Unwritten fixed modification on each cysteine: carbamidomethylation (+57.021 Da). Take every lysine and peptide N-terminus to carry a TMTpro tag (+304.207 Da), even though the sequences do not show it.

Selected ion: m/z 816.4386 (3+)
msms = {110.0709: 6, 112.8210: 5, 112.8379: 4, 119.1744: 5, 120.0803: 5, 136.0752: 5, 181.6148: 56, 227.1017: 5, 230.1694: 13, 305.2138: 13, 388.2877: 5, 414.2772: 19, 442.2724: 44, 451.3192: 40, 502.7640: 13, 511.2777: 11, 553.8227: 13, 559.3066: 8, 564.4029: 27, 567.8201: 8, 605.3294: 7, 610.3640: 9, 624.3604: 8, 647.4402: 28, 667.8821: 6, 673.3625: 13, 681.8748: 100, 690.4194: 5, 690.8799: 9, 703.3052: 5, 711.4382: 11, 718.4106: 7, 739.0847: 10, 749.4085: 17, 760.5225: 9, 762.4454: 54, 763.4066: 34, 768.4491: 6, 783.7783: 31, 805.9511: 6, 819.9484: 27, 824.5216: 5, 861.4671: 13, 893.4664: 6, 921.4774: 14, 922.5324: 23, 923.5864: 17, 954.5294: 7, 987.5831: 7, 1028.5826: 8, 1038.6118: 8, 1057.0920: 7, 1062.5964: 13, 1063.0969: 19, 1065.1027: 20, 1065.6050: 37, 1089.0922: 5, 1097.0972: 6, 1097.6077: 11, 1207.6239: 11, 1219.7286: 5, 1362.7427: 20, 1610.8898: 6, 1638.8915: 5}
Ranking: {"HPS(ph)REQLIDYLM(ox)LK": "99%"}
Elemental formula: C94[13C]14H178N23[15N]4O32PS | Monoisotopic mass: 2446.2941 Da | Error: -0.0 ppm | Intensity explained: 51% | Protein's organism: Homo sapiens | Neutral mass: 2446.294 Da | Order not fixed by the main ion series: P2-D9
Annotated peaks: 451.32: y1 +K, 564.40: y2 +L, 711.44: y3 +M(ox), 824.52: y4 +L, 987.58: y5 +Y, 442.27: b1 +H, 647.44: y3-CH4SO, 760.52: y4-CH4SO, 923.59: y5-CH4SO, 1038.61: y6-CH4SO, 954.53: y13-H3PO4^2, 511.28: b6-H3PO4^2, 567.82: b7-H3PO4^2, 624.36: b8-H3PO4^2, 1362.74: b9-H3PO4, 681.87: b9-H3PO4^2, 763.41: b10-H3PO4^2, 1638.89: b11-H3PO4, 819.95: b11-H3PO4^2, 893.47: b12-H3PO4^2, 414.28: a1, 783.78: precursor-H3PO4^3, 110.07: immonium H, 136.08: immonium Y, 305.21: cleaved tag

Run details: Taxonomy: Homo sapiens. Protein digestion was performed with trypsin. Spectra were acquired by HCD fragmentation; the instrument was Orbitrap Eclipse.